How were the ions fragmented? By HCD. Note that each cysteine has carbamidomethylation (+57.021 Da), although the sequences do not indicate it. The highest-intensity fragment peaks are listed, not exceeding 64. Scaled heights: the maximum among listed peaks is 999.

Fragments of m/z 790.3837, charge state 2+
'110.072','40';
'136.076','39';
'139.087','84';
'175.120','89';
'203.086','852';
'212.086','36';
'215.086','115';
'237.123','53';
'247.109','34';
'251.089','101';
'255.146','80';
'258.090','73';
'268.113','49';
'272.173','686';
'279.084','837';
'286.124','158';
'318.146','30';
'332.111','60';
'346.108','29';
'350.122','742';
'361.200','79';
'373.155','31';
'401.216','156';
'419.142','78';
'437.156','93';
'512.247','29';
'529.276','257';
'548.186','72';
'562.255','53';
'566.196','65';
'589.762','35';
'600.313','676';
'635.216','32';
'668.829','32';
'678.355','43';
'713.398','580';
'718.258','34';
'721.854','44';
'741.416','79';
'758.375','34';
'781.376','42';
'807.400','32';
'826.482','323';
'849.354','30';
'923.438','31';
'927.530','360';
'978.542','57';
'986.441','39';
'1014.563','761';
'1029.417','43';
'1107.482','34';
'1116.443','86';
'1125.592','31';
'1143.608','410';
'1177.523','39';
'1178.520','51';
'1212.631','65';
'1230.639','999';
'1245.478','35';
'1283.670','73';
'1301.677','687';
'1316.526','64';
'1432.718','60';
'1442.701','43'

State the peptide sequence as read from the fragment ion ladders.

The precursor ion at m/z 790.3837 carries charge 2+, so its neutral mass is 1578.753 Da.

y ions: C-terminus first, starting mass water plus a proton (19.018):
y1 175.120: +156.102 = R
y2 272.173: +97.053 = P
y3 401.216: +129.043 = E
y4 529.276: +128.060 = Q
y5 600.313: +71.037 = A
y6 713.398: +113.085 = L/I
y7 826.482: +113.084 = L/I
y8 927.530: +101.048 = T
y9 1014.563: +87.033 = S
y10 1143.608: +129.045 = E
y11 1230.639: +87.031 = S
y12 1301.677: +71.038 = A
y13 1432.718: +131.041 = M
Step from the last y ion to MH+: 147.04 = M(+15.99)

b series, reading in from the N-terminus, initial value a proton (1.007):
b2 279.084: +278.077 = a gap that fits D + Y, or M + M(+15.99) (order open)
b3 350.122: +71.038 = A
b4 437.156: +87.034 = S
b5 566.196: +129.040 = E

So the match is M[Oxidation]MASESTLLAQEPR, and its mass works out to 1578.738 Da. These steps cannot tell L from I.

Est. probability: 90%
Other candidates: MM[Oxidation]ASESTLLAQEPR - 10%
Marked peaks (best match): 175.120 = y1, 272.173 = y2, 401.216 = y3, 529.276 = y4, 600.313 = y5, 713.398 = y6, 826.482 = y7, 927.530 = y8, 1014.563 = y9, 1143.608 = y10, 1230.639 = y11, 1301.677 = y12, 1432.718 = y13, 279.084 = b2, 350.122 = b3, 437.156 = b4, 566.196 = b5, 255.146 = y2-NH3, 512.247 = y4-NH3, 1125.592 = y10-H2O, 1212.631 = y11-H2O, 1283.670 = y12-H2O, 215.086 = b2-CH4SO, 286.124 = b3-CH4SO, 332.111 = b3-H2O, 373.155 = b4-CH4SO, 419.142 = b4-H2O, 548.186 = b5-H2O, 635.216 = b6-H2O, 849.354 = b8-H2O, 251.089 = a2, 781.376 = prec-H2O^2, 203.086 = MA internal